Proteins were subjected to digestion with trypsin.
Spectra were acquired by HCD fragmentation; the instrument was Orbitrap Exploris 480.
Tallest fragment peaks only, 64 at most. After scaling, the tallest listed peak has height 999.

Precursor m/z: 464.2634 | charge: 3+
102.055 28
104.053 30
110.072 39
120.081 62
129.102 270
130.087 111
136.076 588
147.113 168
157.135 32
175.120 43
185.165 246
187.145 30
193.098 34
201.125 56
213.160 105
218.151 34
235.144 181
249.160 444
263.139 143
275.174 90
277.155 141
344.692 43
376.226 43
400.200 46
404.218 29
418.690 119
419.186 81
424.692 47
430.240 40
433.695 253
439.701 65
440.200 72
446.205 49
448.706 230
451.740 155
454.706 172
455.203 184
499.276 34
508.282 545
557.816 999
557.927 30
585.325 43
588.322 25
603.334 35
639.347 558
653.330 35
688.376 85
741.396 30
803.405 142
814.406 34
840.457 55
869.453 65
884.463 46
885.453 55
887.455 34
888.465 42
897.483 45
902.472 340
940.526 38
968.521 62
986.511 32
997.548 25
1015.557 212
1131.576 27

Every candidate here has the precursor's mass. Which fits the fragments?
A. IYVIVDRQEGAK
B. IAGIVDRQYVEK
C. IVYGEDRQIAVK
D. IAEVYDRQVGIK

Answer: A (IYVIVDRQEGAK). b and y ion matches: 15 for A, 2 for B, 6 for C and 3 for D.

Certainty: 0.99
Peak identities: 147.113 = y1, 218.151 = y2, 275.174 = y3, 404.218 = y4, 688.376 = y6, 344.692 = y6(2+), 803.405 = y7, 902.472 = y8, 451.740 = y8(2+), 1015.557 = y9, 508.282 = y9(2+), 557.816 = y10(2+), 639.347 = y11(2+), 277.155 = b2, 376.226 = b3, 129.102 = y1-H2O, 130.087 = y1-NH3, 201.125 = y2-NH3, 884.463 = y8-H2O, 885.453 = y8-NH3, 997.548 = y9-H2O, 499.276 = y9-H2O(2+), 249.160 = a2, 185.165 = internal-VI-CO, 213.160 = internal-VI, 235.144 = internal-YV-CO, 263.139 = internal-YV, 102.055 = immonium E, 136.076 = immonium Y